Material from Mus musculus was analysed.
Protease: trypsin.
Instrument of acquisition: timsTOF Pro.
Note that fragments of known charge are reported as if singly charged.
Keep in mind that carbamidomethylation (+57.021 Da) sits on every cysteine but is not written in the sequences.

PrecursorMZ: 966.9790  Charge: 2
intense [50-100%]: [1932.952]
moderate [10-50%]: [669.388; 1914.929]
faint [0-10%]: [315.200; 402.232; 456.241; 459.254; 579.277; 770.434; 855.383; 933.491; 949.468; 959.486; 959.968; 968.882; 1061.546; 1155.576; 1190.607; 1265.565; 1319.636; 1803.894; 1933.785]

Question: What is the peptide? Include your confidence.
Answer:
1. EKENLEEQYTPIGSPAK - high

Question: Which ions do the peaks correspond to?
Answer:
y3: 315.200
y4: 402.232
y5: 459.254
y7: 669.388
y8: 770.434
y9: 933.491
y10: 1061.546
y11: 1190.607
y12: 1319.636
y16: 1803.894
precursor: 1932.952

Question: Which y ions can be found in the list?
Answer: y3, y4, y5, y7, y8, y9, y10, y11, y12 and y16.

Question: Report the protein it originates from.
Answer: Patched domain-containing protein 3 (Ptchd3, Q0EEE2), residues 119 to 135.

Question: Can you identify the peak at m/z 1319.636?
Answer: The signal at m/z 1319.636 is annotated y12: the last 12 residues (EEQYTPIGSPAK), charge 1+.